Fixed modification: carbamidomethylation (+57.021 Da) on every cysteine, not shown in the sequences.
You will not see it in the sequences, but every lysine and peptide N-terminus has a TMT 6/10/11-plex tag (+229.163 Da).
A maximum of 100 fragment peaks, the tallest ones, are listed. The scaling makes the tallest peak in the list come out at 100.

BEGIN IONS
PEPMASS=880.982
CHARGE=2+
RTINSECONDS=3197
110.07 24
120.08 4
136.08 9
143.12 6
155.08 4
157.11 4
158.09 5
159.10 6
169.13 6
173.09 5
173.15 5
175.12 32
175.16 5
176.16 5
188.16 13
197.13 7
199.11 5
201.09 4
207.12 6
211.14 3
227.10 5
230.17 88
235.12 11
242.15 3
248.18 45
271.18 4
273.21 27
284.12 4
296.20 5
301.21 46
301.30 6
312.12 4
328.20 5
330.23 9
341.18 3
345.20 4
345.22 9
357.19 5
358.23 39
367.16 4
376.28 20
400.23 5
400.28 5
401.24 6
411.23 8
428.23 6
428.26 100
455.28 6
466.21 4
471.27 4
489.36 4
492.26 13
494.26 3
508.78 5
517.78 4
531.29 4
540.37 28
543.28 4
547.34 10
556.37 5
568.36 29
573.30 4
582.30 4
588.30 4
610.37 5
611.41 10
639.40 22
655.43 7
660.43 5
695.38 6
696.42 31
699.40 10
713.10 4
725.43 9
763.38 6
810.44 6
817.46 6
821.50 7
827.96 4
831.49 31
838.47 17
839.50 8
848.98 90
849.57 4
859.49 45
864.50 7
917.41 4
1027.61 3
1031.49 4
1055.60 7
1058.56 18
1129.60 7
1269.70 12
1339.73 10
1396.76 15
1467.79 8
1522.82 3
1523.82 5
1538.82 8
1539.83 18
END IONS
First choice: AGPLAGYPVVDM[Oxidation]GIR (0.99)
PTMs: oxidation on M12 | Calculated mass: 1759.9494 Da | Bond coverage: 11 of 14 | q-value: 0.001
Ions assigned: {"y1": 175.12, "y3": 345.22, "y4": 492.26, "b1": 301.21, "b2": 358.23, "b3": 455.28, "b4": 568.36, "b5": 639.40, "b6": 696.42, "b7": 859.49, "b9": 1055.60, "b11": 1269.70, "y1-H2O": 157.11, "y1-NH3": 158.09, "y2-NH3": 271.18, "y3-NH3": 328.20, "y4-CH4SO": 428.26, "y5-CH4SO": 543.28, "y8-CH4SO": 838.47, "y10-CH4SO": 1058.56, "y11-CH4SO": 1129.60, "y11-H2O^2": 588.30, "y13-CH4SO": 1339.73, "y14-CH4SO": 1396.76, "a1": 273.21, "a2": 330.23, "a4": 540.37, "a5": 611.41, "a7": 831.49, "a9": 1027.61, "precursor-CH4SO^2": 848.98, "internal-LAG": 242.15, "internal-PVV": 296.20, "immonium Y": 136.08, "cleaved tag": 230.17}

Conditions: The protein sample was treated with trypsin for digestion.